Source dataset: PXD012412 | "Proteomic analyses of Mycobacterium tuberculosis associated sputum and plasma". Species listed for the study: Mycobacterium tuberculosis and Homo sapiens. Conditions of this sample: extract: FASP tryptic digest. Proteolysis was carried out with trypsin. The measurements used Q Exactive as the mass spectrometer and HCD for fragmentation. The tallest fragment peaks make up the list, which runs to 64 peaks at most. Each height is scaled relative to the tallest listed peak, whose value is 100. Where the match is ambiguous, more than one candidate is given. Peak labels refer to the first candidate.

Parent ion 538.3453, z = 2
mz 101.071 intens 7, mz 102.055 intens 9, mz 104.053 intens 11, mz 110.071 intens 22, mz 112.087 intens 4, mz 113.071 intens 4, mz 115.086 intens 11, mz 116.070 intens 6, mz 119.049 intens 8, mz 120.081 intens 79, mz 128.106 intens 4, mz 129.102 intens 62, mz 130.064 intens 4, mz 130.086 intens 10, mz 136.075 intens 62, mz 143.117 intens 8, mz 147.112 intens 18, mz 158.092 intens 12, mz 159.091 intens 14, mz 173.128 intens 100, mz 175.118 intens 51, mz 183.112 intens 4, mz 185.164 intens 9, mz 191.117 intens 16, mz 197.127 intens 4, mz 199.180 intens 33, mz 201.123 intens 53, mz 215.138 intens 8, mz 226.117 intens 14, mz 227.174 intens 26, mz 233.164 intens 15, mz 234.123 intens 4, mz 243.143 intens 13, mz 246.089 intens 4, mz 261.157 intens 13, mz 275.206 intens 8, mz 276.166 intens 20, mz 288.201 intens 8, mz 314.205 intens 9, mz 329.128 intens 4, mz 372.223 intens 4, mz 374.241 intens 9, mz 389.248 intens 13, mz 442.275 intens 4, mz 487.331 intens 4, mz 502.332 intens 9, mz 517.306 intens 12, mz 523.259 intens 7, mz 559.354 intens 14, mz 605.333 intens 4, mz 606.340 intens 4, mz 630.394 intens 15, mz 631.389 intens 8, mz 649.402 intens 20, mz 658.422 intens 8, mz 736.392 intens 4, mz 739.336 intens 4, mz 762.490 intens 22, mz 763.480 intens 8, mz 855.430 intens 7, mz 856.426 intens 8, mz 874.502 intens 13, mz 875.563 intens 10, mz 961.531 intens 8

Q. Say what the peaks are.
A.
y1	147.11
y2	275.21
y3	389.25
y4	502.33
y5	649.40
y6	762.49
y7	875.56
b2	201.12
b3	314.21
y1-H2O	129.10
y1-NH3	130.09
y3-NH3	372.22
b2-H2O	183.11
a2	173.13
int(ILF)	374.24
imm F	120.08

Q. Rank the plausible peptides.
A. SIILFLNKK - high

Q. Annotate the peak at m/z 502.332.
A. What appears at m/z 502.332 is y4, namely the last 4 residues (LNKK), charge 1+.

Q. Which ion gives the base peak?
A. That peak, m/z 173.128, is a2: the first 2 residues (SI), charge 1+, minus CO.

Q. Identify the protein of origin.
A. Guanine nucleotide-binding protein G(i) subunit alpha-3 (GNAI3, P08754, Homo sapiens), residues 263 to 271 (not unique: other genes encoding it, 4).

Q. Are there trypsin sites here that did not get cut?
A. The enzyme failed to cut after K8, giving a count of 1.